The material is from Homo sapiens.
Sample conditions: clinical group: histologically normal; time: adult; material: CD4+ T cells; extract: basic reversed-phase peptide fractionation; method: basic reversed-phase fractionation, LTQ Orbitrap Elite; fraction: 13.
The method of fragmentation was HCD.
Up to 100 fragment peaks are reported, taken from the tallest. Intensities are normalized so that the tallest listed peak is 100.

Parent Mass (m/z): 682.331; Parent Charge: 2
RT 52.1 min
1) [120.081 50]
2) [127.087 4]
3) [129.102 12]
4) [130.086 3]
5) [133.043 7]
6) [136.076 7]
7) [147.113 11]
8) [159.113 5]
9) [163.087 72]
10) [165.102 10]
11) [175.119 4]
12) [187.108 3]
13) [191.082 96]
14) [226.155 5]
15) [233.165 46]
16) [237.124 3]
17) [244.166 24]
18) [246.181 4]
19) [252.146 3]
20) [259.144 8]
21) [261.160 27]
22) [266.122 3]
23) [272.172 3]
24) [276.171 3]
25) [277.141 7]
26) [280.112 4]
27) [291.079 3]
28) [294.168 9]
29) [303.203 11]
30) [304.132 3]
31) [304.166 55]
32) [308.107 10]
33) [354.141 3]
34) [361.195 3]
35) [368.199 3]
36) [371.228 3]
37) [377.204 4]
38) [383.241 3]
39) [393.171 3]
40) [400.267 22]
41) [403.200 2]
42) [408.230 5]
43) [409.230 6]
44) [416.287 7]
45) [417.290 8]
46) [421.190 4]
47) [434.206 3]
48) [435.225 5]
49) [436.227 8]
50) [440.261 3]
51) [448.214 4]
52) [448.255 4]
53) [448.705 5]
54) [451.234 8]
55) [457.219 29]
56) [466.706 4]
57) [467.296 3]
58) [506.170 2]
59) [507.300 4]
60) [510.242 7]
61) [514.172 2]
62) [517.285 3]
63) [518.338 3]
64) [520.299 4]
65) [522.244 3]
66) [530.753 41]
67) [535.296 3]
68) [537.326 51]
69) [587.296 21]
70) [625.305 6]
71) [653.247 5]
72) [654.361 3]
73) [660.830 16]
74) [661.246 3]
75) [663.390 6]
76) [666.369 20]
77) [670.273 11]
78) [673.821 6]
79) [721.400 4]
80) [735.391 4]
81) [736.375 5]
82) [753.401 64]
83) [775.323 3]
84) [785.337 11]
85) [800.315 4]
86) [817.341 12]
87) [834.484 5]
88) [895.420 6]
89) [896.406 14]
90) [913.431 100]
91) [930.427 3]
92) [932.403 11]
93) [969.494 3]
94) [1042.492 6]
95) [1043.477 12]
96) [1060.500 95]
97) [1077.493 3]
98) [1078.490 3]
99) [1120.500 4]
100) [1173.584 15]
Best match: (+43.01)-FLFC(+57.02)SEHRPK - 0.99
Modified residues: carbamylation on the N-terminus and carbamidomethylation on C4 | Molecular formula: C61H90N18O16S | Calculated mass: 1362.6503 Da | Bond coverage: 9 of 9 | Organism: Homo sapiens | Precursor neutral mass: 1362.647 Da | Order taken from the database: none
Ion assignments:
imm. F: 120.081
y1-H2O: 129.102
y1-NH3: 130.086
imm. C(cam): 133.043
y1: 147.113
a1: 163.087
b1: 191.082
y2-H2O: 226.155
internal-LF-CO: 233.165
y2: 244.166
internal-LF: 261.160
a2: 276.171
internal-FC(+57.02)-CO: 280.112
internal-HR: 294.168
b2: 304.166
internal-FC(+57.02): 308.107
internal-SEH: 354.141
y6-H2O 2+: 368.199
y6 2+: 377.204
y3-NH3: 383.241
y3: 400.267
internal-LFC(+57.02): 421.190
y7-H2O 2+: 448.214
y7-NH3 2+: 448.705
b3: 451.234
y7 2+: 457.219
internal-SEHR: 510.242
internal-C(+57.02)SEH: 514.172
y4-NH3: 520.299
y8-NH3 2+: 522.244
y8 2+: 530.753
y4: 537.326
y9 2+: 587.296
y5: 666.369
parent-NH3 2+: 673.821
y6-H2O: 735.391
y6-NH3: 736.375
y6: 753.401
y7-H2O: 895.420
y7-NH3: 896.406
y7: 913.431
y8-H2O: 1042.492
y8-NH3: 1043.477
y8: 1060.500
b8: 1120.500
y9: 1173.584